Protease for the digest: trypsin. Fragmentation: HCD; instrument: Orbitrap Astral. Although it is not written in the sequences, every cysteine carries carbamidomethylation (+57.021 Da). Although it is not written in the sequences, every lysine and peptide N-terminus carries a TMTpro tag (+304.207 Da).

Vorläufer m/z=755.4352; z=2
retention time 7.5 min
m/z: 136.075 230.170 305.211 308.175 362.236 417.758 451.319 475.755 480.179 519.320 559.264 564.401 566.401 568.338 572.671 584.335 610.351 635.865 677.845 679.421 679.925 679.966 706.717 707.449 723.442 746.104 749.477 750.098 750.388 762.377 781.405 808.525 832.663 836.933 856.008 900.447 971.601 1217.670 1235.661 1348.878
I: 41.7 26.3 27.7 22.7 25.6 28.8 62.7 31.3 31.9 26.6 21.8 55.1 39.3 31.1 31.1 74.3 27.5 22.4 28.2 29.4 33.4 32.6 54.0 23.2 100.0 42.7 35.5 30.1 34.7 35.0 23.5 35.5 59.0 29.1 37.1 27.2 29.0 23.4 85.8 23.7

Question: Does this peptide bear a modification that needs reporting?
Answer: Yes. Reportable: oxidation on M2.

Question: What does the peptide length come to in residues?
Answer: It contains 7 residues.

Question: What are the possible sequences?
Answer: {"SM(ox)YLMIK": "fairly confident, 95%"}

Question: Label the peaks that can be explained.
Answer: 451.319 is y1 +K, 564.401 is y2 +I, 808.525 is y4 +LM, 971.601 is y5 +Y, 723.442 is parent-CH4SO++, 136.075 is immonium Y